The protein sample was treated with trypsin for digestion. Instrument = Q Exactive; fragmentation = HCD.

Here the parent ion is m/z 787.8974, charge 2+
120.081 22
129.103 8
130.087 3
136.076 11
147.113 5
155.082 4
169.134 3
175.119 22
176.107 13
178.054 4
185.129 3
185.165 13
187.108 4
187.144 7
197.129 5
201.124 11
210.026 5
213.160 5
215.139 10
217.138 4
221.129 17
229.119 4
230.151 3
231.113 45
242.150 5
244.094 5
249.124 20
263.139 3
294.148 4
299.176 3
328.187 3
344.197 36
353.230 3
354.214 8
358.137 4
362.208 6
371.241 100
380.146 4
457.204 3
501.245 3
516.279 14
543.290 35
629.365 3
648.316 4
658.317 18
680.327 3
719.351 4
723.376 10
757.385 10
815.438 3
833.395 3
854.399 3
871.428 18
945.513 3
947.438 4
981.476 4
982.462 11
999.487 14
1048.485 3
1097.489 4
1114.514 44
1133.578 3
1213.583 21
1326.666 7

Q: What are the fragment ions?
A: y1 +R = 175.12, y3 +PV = 371.24, y5 +GD = 543.29, y6 +D = 658.32, y7 +V = 757.39, y8 +N = 871.43, y9 +Q = 999.49, y10 +D = 1114.51, y11 +V = 1213.58, y12 +L = 1326.67, b2 +FT = 249.12, b3 +L = 362.21, y3-H2O = 353.23, y3-NH3 = 354.21, y8-NH3 = 854.40, y9-H2O = 981.48, y9-NH3 = 982.46, y10-NH3 = 1097.49, b2-H2O = 231.11, b3-H2O = 344.20, a2 = 221.13, PV-CO internal = 169.13, LV-CO internal = 185.17, TL-CO internal = 187.14, PV internal = 197.13, LV internal = 213.16, TL internal = 215.14, DQ internal = 244.09, LVD internal = 328.19, DQN internal = 358.14, VDQN internal = 457.20, Imm-F = 120.08

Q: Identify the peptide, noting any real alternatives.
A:
  FTLVDQNVDGDPVR | 99%

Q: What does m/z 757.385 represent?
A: Ion: y7. m/z: 757.385. Corresponds to the last 7 residues (VDGDPVR), charge 1+.

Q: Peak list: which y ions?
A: y1, y3, y5, y6, y7, y8, y9, y10, y11 and y12.

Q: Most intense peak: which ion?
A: You are looking at y3 at m/z 371.241, which corresponds to the last 3 residues (PVR), charge 1+.